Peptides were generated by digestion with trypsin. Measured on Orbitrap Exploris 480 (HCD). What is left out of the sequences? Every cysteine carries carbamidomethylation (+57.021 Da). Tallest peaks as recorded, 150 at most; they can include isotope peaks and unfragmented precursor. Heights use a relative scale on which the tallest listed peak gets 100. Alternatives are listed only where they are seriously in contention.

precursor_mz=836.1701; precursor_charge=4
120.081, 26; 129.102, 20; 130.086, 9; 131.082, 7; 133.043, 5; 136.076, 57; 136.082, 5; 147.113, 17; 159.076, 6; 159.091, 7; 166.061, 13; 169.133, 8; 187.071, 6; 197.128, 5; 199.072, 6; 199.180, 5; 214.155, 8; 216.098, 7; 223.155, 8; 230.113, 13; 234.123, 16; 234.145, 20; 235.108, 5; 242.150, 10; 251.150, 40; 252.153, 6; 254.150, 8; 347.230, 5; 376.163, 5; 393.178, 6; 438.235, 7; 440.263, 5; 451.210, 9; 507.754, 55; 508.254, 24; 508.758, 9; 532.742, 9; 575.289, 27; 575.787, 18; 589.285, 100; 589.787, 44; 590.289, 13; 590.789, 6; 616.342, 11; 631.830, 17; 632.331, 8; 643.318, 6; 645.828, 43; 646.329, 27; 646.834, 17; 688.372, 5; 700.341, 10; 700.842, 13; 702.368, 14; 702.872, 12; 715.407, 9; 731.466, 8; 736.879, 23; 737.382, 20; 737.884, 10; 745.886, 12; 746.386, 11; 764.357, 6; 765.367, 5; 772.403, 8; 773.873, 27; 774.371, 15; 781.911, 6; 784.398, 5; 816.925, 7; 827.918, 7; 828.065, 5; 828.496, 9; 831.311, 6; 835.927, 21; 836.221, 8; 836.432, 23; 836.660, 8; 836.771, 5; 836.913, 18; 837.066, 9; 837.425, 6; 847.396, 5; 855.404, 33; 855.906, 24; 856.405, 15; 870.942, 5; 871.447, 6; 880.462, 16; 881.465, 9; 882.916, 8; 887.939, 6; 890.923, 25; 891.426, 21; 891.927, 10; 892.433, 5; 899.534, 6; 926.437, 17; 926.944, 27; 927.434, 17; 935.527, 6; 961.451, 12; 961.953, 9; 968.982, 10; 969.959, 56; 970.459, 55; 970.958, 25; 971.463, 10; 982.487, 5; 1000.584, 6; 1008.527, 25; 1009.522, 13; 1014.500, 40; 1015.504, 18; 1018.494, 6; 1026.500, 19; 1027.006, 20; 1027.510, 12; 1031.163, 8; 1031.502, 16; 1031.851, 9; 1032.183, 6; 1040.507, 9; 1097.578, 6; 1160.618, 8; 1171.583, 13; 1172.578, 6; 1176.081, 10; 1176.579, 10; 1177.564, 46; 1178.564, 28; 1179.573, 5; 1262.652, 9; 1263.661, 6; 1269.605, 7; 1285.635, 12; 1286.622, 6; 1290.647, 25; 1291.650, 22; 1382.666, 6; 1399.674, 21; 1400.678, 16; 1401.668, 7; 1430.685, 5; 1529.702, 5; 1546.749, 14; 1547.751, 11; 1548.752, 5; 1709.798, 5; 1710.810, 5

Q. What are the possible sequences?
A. LHLERSYDYLLSAAYFNNYQTNRAGFSK
Probability: 90%

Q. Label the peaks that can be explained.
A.
m/z 120.081: imm F
m/z 129.102: y1-18
m/z 130.086: y1-17
m/z 131.082: internal SA-28
m/z 136.076: imm Y
m/z 147.113: y1
m/z 159.076: internal SA
m/z 216.098: internal TN
m/z 223.155: a2
m/z 230.113: internal QT
m/z 234.145: y2
m/z 235.108: internal AY
m/z 251.150: b2
m/z 252.153: b2 13C
m/z 376.163: internal FNN
m/z 393.178: internal YQT
m/z 438.235: y4
m/z 507.754: b8^2
m/z 508.254: b8^2 13C
m/z 508.758: b8^2 13C2
m/z 589.285: b9^2
m/z 589.787: b9^2 13C
m/z 590.289: b9^2 13C2
m/z 590.789: b9^2 13C3
m/z 643.318: y11^2
m/z 645.828: b10^2
m/z 646.329: b10^2 13C
m/z 646.834: b10^2 13C2
m/z 700.341: y12^2
m/z 700.842: y12^2 13C
m/z 702.368: b11^2
m/z 702.872: b11^2 13C
m/z 736.879: b12-18^2
m/z 737.382: b12-18^2 13C
m/z 737.884: b12-18^2 13C2
m/z 745.886: b12^2
m/z 746.386: b12^2 13C
m/z 772.403: b13-18^2
m/z 773.873: y13^2
m/z 774.371: y13^2 13C
m/z 816.925: b14^2
m/z 855.404: y14^2
m/z 855.906: y14^2 13C
m/z 856.405: y14^2 13C2
m/z 880.462: y8
m/z 881.465: y8 13C
m/z 890.923: y15^2
m/z 891.426: y15^2 13C
m/z 891.927: y15^2 13C2
m/z 892.433: y15^2 13C3
m/z 926.437: y16^2
m/z 926.944: y16^2 13C
m/z 961.451: y17-17^2
m/z 961.953: y17-17^2 13C
m/z 969.959: y17^2
m/z 970.459: y17^2 13C
m/z 970.958: y17^2 13C2
m/z 971.463: y17^2 13C3
m/z 1008.527: y9
m/z 1009.522: y9 13C
m/z 1014.500: b8
m/z 1015.504: b8 13C
m/z 1026.500: y18^2
m/z 1027.006: y18^2 13C
m/z 1027.510: y18^2 13C2
m/z 1031.163: y26^3
m/z 1031.502: y26^3 13C
m/z 1171.583: y10
m/z 1172.578: y10 13C
m/z 1177.564: b9
m/z 1178.564: b9 13C
m/z 1179.573: b9 13C2
m/z 1262.652: a10
m/z 1263.661: a10 13C
m/z 1285.635: y11
m/z 1290.647: b10
m/z 1291.650: b10 13C
m/z 1399.674: y12
m/z 1400.678: y12 13C
m/z 1529.702: y13-17
m/z 1546.749: y13
m/z 1547.751: y13 13C
m/z 1548.752: y13 13C2
m/z 1709.798: y14
m/z 1710.810: y14 13C

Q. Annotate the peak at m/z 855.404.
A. That's y14^2 at m/z 855.404, in other words the last 14 residues (YFNNYQTNRAGFSK), charge 2+.

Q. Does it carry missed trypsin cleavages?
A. Missed after R5 and R23; count 2.